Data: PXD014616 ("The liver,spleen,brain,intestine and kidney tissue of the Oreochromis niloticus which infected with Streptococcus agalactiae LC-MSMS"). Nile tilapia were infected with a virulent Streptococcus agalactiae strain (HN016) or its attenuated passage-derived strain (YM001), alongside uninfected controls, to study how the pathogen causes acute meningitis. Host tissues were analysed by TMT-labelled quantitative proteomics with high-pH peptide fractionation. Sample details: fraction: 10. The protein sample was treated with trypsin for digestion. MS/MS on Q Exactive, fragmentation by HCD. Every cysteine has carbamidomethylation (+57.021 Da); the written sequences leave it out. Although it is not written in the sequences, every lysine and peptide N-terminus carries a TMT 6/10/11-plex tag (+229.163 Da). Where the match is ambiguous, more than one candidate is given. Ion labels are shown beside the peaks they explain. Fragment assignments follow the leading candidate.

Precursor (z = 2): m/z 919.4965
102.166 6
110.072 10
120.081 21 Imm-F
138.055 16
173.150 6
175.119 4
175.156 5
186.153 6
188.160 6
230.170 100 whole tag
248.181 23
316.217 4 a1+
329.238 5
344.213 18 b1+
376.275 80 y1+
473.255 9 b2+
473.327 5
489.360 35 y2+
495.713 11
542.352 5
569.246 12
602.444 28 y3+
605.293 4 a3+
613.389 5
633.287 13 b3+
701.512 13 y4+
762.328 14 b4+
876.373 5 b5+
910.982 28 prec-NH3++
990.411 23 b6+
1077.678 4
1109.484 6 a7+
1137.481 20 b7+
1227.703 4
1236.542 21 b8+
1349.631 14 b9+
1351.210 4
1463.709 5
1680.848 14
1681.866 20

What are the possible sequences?
NECENNFVLLK, probability 0.99

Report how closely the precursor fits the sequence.
With a calculated m/z of 919.4978, the error comes to -1.4 ppm.